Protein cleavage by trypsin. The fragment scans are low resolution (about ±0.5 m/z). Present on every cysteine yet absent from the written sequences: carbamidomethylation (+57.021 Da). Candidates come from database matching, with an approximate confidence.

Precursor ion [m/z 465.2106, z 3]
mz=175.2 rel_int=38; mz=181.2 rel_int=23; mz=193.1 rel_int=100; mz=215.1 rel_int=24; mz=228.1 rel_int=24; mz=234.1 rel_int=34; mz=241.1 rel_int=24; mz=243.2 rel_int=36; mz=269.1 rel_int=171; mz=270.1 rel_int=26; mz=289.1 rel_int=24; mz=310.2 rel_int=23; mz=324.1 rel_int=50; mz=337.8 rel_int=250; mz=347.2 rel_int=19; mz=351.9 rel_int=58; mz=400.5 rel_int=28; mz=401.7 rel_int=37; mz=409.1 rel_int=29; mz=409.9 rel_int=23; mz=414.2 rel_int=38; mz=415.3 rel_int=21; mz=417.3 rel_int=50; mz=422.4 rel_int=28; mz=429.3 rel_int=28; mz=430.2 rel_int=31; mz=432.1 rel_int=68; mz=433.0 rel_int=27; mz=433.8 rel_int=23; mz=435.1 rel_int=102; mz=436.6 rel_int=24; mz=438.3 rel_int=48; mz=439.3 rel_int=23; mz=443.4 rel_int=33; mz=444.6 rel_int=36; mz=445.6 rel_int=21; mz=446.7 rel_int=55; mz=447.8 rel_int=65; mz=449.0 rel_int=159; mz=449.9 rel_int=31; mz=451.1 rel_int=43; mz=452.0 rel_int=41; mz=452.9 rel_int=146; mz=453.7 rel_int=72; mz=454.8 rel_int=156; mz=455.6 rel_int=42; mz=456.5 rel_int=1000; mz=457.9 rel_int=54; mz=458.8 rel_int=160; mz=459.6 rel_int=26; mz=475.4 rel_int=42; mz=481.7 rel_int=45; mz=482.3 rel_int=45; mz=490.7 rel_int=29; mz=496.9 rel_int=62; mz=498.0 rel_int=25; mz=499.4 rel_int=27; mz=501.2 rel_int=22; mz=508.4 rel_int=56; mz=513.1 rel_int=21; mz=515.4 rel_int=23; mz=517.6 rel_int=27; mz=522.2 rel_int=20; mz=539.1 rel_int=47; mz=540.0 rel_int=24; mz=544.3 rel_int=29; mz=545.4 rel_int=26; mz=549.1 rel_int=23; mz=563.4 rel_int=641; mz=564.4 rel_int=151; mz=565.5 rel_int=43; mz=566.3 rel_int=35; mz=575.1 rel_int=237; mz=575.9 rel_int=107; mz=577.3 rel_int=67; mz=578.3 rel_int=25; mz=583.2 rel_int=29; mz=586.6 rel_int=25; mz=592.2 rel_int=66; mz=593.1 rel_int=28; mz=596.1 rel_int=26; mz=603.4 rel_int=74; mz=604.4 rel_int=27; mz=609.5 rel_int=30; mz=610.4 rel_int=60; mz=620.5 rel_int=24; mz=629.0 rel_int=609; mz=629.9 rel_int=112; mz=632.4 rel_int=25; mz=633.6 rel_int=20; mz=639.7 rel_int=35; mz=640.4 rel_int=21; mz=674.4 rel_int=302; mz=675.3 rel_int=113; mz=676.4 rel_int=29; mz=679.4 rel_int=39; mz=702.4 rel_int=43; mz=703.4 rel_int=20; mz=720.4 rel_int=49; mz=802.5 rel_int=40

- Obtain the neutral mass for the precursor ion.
  (m/z − 1.00728) × 3 = 1392.610 Da.

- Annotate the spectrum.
  563.4  y8^2
629.0  y9^2
674.4  y5
337.8  y5^2
269.1  b2
675.3  y5 isotope
577.3  y4
592.2  b4
417.3  y3
720.4  b5
802.5  y6
175.2  y1
593.1  b4 isotope
578.3  y4 isotope

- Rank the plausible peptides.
  HMYCKPCIER
Probability: 99%
Could also be: -

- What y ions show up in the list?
  y1, y3, y4, y5, y6, y8 and y9.